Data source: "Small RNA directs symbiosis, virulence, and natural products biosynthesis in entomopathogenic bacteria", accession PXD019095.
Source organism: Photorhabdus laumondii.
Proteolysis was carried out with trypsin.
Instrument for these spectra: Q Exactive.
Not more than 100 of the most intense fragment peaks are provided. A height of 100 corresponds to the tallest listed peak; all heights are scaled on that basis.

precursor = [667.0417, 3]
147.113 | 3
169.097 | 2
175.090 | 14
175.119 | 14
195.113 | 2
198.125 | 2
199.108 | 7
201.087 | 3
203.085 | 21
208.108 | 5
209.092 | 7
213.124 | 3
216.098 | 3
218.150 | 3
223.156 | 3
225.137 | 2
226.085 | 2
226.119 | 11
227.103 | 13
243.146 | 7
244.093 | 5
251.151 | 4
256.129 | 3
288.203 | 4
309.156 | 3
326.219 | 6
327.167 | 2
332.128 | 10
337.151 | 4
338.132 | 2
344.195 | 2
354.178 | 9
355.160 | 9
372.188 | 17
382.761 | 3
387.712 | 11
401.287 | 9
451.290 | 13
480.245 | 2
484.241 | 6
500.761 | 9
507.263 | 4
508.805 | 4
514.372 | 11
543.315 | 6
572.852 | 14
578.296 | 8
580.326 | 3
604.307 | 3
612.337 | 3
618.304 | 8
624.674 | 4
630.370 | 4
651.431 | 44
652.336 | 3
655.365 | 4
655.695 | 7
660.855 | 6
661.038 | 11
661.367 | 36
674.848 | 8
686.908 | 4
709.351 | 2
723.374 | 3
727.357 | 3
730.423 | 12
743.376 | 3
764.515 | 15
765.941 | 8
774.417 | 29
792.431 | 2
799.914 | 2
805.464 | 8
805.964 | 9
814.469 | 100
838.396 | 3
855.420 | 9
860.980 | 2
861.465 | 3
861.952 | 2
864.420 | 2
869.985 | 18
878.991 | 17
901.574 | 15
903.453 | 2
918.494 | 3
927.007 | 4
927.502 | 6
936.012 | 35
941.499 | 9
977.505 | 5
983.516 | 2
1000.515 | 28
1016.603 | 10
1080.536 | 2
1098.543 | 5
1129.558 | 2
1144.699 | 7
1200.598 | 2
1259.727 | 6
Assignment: KNEPASLDKDHIHILLR, secure
Modified residues: none; Calculated monoisotopic mass: 1998.1011 Da; Bonds covered: 16 of 16; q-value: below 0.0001; Source protein: Inclusion body protein (GPY51_18700, A0A6L9JSY0); Position in protein: 25-41; Order taken from the database: none
Marked peaks: 175.12 is y1, 288.20 is y2, 401.29 is y3, 514.37 is y4, 651.43 is y5, 326.22 is y5²⁺, 764.52 is y6, 382.76 is y6²⁺, 901.57 is y7, 451.29 is y7²⁺, 1016.60 is y8, 508.81 is y8²⁺, 1144.70 is y9, 572.85 is y9²⁺, 1259.73 is y10, 630.37 is y10²⁺, 686.91 is y11²⁺, 730.42 is y12²⁺, 765.94 is y13²⁺, 814.47 is y14²⁺, 543.32 is y14³⁺, 878.99 is y15²⁺, 936.01 is y16²⁺, 243.15 is b2, 372.19 is b3, 855.42 is b8, 983.52 is b9, 1098.54 is b10, 618.30 is b11²⁺, 674.85 is b12²⁺, 743.38 is b13²⁺, 799.91 is b14²⁺, 805.46 is y14-H2O²⁺, 869.99 is y15-H2O²⁺, 927.01 is y16-H2O²⁺, 927.50 is y16-NH3²⁺, 225.14 is b2-H2O, 226.12 is b2-NH3, 354.18 is b3-H2O, 355.16 is b3-NH3, 723.37 is b7-NH3, 838.40 is b8-NH3, 1080.54 is b10-H2O, 344.20 is a3, 661.04 is prec-H2O³⁺, 661.37 is prec-NH3³⁺, 169.10 is int. PA, 199.11 is int. EP-CO, 209.09 is int. EP-H2O, 216.10 is int. NE-CO, 223.16 is int. HI-CO, 226.09 is int. NE-H2O, 227.10 is int. EP, 244.09 is int. NE, 251.15 is int. HI, 256.13 is int. PAS, 484.24 is int. PASLD, 612.34 is int. PASLDK, 805.96 is y14-H2O²⁺ 13C
Another precursor seems to contribute: MAEPEPVASAAMK, charge 2, m/z 666.32; its peaks: 147.11 is y1, 203.09 is b2, 332.13 is b3, 507.26 is y5, 578.30 is y6, 774.42 is y8, 903.45 is y9, 1000.52 is y10, 1129.56 is y11, 1200.60 is y12